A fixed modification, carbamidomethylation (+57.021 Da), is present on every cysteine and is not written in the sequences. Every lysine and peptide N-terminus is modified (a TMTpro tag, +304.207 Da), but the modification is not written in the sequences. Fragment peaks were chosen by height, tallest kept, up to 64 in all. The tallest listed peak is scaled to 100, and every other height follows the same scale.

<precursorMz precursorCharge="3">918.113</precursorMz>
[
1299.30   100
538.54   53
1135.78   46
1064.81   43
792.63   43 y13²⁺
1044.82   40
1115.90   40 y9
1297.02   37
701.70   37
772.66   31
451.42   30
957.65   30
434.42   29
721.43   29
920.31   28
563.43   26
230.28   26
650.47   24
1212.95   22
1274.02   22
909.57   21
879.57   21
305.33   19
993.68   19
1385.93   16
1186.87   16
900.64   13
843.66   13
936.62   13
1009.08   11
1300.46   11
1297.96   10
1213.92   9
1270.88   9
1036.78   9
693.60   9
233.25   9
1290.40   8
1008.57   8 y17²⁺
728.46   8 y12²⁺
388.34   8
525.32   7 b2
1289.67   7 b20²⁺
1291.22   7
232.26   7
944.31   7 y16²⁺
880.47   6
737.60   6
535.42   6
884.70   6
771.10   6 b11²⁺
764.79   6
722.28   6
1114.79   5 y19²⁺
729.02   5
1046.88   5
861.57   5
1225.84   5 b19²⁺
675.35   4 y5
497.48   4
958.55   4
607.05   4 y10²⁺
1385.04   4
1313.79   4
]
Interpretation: GYPDETNSESRPPQQSCVLQR
Chance of being right: 0.95
Other possibilities: -
Modified residues: only the fixed ones | Chemical formula: C108[13C]7H183N33[15N]2O41S | Share of listed intensity explained: 13% | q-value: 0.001 | Protein match: Nuclear speckle splicing regulatory protein 1 (Nsrp1, Q5NCR9) | Location: 215-235 | Measured neutral mass: 2751.317 Da | Residues whose order the peaks leave open: G1-Y2, P3-D4, T6-S8, S10-R11, P13-S16, C17-L19

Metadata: Organism(s): Mus musculus. Digestion: trypsin. The fragmentation method was HCD, and the measurements were made on Orbitrap Eclipse. Expect fragment mass errors of up to 0.5 m/z.